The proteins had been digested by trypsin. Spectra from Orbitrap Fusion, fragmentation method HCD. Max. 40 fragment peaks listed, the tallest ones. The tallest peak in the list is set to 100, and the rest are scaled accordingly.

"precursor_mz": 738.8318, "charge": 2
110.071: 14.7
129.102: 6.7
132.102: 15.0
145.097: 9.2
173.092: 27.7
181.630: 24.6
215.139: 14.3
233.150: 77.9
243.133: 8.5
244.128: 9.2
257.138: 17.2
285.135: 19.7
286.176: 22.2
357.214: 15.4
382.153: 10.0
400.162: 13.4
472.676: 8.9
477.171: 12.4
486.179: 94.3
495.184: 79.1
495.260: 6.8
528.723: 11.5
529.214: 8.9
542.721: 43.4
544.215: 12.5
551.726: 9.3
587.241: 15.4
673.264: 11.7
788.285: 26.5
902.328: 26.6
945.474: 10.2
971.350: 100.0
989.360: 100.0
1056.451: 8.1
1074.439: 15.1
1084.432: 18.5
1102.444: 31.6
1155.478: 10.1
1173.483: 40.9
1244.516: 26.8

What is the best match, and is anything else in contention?
HFDGSEDNSLAATL 0.99

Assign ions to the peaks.
Imm-H 110.071
y1 132.102
AT-CO internal 145.097
AT internal 173.092
y2-H2O 215.139
y2 233.150
AAT internal 244.128
a2 257.138
b2 285.135
y3-H2O 286.176
y4-H2O 357.214
b3-H2O 382.153
b3 400.162
b9-H2O(2+) 486.179
b9(2+) 495.184
b10-H2O(2+) 542.721
b5 544.215
b10(2+) 551.726
b11(2+) 587.241
b6 673.264
b7 788.285
b8 902.328
b9-H2O 971.350
b9 989.360
b10-H2O 1084.432
b10 1102.444
b11-H2O 1155.478
b11 1173.483
b12 1244.516